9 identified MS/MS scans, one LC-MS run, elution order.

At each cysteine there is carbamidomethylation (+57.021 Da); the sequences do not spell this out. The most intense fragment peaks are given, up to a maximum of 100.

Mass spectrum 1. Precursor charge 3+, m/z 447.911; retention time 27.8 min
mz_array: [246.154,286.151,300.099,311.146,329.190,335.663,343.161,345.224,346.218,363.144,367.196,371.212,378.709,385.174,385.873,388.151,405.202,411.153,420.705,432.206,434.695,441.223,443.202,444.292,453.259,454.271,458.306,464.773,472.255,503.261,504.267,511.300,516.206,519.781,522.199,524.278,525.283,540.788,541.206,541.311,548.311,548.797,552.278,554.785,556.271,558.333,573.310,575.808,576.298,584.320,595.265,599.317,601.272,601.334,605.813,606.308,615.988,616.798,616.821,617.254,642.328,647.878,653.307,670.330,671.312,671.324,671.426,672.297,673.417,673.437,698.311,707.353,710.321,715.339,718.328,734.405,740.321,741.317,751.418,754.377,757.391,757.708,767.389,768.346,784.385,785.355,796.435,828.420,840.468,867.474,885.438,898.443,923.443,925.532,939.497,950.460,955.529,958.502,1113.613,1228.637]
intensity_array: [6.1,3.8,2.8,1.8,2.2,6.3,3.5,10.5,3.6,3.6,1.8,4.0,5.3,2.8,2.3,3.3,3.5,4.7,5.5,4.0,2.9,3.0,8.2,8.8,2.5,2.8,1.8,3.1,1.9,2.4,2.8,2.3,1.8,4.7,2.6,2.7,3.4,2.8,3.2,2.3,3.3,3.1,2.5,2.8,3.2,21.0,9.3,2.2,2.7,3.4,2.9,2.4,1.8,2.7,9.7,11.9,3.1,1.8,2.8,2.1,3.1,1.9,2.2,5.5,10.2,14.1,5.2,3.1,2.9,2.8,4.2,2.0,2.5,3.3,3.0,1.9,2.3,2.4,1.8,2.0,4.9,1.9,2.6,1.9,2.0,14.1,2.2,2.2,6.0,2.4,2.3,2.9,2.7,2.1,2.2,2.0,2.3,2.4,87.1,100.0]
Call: LDGNRDLNVVAR
Estimated confidence: 99%
Other candidates: n/a
Assigned peaks: 246.15 -> y2; 343.16 -> int(DLN); 345.22 -> y3; 443.20 -> int(DGNR); 444.29 -> y4; 541.31 -> y5-NH3; 548.31 -> y10-H2O++; 548.80 -> b10++; 558.33 -> y5; 584.32 -> b11++; 605.81 -> y11-H2O++; 606.31 -> y11-NH3++; 653.31 -> b6-H2O; 671.31 -> b6; 671.43 -> y6; 784.39 -> b7; 898.44 -> b8; 925.53 -> y8-NH3; 1113.61 -> y10; 1228.64 -> y11

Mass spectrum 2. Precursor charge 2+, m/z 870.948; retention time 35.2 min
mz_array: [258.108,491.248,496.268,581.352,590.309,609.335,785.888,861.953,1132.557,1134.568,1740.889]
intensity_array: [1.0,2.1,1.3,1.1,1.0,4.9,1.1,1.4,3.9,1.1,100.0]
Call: GLTSHISAGVNNVTNEK
Estimated confidence: 90%
Other candidates: n/a
Assigned peaks: 491.25 -> y4; 590.31 -> y5; 609.34 -> b6; 785.89 -> y15++; 861.95 -> precursor-H2O++; 1132.56 -> y11; 1134.57 -> b12-NH3; 1740.89 -> precursor

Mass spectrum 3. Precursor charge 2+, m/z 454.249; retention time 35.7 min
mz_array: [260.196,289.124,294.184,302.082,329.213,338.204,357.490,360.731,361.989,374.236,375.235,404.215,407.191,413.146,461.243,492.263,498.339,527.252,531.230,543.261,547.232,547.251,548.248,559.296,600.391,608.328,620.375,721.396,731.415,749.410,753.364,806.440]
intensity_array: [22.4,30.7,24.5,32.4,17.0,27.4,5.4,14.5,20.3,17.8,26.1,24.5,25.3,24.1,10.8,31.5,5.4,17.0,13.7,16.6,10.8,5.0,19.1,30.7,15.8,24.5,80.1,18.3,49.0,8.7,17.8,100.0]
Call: TGEFVNIK
Estimated confidence: 99%
Other candidates: n/a
Assigned peaks: 260.20 -> y2; 374.24 -> y3; 620.38 -> y5; 731.42 -> y6-H2O; 749.41 -> y6; 806.44 -> y7

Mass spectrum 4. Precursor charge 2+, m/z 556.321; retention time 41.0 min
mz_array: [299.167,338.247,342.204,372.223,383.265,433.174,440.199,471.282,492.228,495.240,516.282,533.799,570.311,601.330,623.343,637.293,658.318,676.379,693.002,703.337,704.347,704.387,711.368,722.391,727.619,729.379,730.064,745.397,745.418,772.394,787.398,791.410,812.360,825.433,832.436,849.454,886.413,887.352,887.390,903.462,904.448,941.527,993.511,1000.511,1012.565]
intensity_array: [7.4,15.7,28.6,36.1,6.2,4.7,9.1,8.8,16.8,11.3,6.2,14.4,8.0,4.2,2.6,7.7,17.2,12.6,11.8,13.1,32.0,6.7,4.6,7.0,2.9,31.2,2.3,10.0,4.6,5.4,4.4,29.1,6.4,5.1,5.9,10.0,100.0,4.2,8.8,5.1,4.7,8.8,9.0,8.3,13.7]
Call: VAVLEEVPQK
Estimated confidence: 90%
Other candidates: n/a
Assigned peaks: 372.22 -> y3; 383.27 -> b4; 623.34 -> b6-H2O; 711.37 -> y6-H2O; 729.38 -> y6; 825.43 -> y7-NH3; 941.53 -> y8; 1012.57 -> y9

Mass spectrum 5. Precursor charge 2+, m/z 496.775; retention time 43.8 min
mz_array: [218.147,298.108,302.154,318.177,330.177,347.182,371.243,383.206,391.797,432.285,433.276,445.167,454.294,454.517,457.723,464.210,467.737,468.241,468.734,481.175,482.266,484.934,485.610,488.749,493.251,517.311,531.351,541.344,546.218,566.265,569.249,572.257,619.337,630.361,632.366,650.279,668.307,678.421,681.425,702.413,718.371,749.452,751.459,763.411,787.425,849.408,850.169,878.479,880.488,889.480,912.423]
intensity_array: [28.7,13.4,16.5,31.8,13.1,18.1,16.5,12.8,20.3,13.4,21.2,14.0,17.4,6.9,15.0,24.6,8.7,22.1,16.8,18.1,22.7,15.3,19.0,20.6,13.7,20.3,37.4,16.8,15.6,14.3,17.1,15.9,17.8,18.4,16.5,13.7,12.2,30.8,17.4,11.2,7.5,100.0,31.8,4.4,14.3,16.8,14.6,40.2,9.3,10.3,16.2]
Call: NEAFVTLAK
Estimated confidence: 99%
Other candidates: n/a
Assigned peaks: 218.15 -> y2; 298.11 -> b3-NH3; 432.29 -> y4; 445.17 -> b4-NH3; 531.35 -> y5; 678.42 -> y6; 749.45 -> y7

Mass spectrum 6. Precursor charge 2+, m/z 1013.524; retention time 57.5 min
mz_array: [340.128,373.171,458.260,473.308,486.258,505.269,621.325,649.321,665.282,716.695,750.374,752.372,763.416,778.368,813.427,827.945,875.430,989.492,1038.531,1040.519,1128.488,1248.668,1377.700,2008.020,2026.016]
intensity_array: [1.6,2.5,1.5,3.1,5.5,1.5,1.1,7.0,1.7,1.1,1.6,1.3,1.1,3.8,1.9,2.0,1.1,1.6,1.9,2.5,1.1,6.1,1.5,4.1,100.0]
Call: SGEVIYEPIPESHDVLNK
Estimated confidence: 90%
Other candidates: n/a
Assigned peaks: 340.13 -> int(SHD); 373.17 -> b4; 458.26 -> a5; 473.31 -> y4; 486.26 -> b5; 505.27 -> int(EVIY); 621.33 -> a6; 649.32 -> b6; 750.37 -> a7; 778.37 -> b7; 875.43 -> b8; 1038.53 -> y9; 1248.67 -> y11; 1377.70 -> y12; 2026.02 -> precursor

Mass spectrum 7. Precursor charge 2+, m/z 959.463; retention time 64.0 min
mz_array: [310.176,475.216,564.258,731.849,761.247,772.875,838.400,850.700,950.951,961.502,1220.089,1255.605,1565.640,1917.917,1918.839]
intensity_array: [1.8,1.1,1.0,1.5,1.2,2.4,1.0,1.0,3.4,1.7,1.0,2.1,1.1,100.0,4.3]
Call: ELMTTSPKDLEESFYK
Estimated confidence: 90%
Other candidates: n/a
Assigned peaks: 310.18 -> y2; 475.22 -> b4; 772.88 -> y13++; 838.40 -> y14++; 950.95 -> precursor-NH3++; 1255.61 -> y10; 1917.92 -> precursor

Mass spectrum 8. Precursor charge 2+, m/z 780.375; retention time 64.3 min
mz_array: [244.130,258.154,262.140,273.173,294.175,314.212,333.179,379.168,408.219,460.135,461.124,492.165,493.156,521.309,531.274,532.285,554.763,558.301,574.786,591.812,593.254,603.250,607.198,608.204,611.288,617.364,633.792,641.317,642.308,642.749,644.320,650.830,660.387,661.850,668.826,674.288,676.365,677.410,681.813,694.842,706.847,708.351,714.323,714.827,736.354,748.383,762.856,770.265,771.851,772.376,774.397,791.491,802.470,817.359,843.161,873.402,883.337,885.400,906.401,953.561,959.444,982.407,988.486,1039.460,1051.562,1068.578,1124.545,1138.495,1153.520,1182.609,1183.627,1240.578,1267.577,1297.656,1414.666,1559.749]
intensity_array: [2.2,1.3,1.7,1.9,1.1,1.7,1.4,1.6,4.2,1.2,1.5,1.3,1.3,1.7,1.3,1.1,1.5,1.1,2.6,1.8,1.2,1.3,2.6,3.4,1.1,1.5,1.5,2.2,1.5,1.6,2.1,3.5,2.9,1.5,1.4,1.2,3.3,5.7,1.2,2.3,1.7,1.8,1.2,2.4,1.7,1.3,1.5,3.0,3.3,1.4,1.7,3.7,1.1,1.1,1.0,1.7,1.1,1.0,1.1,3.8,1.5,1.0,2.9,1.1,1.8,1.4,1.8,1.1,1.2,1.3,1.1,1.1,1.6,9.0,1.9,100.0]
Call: FDDNDYLRINFK
Estimated confidence: 99%
Other candidates: n/a
Assigned peaks: 294.18 -> y2; 408.22 -> y3; 492.17 -> b4; 521.31 -> y4; 591.81 -> y9++; 607.20 -> b5; 633.79 -> b10++; 660.39 -> y5-NH3; 677.41 -> y5; 706.85 -> y11++; 770.27 -> b6; 771.85 -> precursor-NH3++; 883.34 -> b7; 953.56 -> y7; 1039.46 -> b8; 1051.56 -> y8-NH3; 1068.58 -> y8; 1182.61 -> y9; 1297.66 -> y10; 1559.75 -> precursor

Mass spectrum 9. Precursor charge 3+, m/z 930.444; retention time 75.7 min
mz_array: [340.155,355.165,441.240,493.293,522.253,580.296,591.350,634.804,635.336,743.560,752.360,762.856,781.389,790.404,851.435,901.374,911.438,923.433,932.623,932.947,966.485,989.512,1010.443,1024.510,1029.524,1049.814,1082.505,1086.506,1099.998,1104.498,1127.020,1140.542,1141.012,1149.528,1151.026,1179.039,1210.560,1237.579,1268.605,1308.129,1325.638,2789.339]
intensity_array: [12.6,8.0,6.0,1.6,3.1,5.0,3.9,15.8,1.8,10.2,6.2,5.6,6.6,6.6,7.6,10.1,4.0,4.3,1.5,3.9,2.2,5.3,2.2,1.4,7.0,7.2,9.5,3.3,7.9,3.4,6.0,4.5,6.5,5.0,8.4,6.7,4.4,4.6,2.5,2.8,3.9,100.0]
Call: MFLHAESLPNQPTLEDDEMVGFIR
Estimated confidence: 90%
Other candidates: n/a
Assigned peaks: 591.35 -> y5; 634.80 -> b11++; 752.36 -> y13-H2O++; 781.39 -> b14-H2O++; 790.40 -> b14++; 851.44 -> y7; 911.44 -> b8-H2O; 966.49 -> y8; 1086.51 -> y19-H2O++; 1100.00 -> b19++; 1140.54 -> b10; 1141.01 -> b20-NH3++; 1149.53 -> b20++; 1210.56 -> y10; 1268.61 -> b11; 1308.13 -> b23++; 2789.34 -> precursor

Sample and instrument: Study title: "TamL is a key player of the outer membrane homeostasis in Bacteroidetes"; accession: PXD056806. Origin (species): Flavobacterium johnsoniae. Sample details: medium: CYE medium. The peptides come from proteins digested with trypsin. The instrument was timsTOF Pro.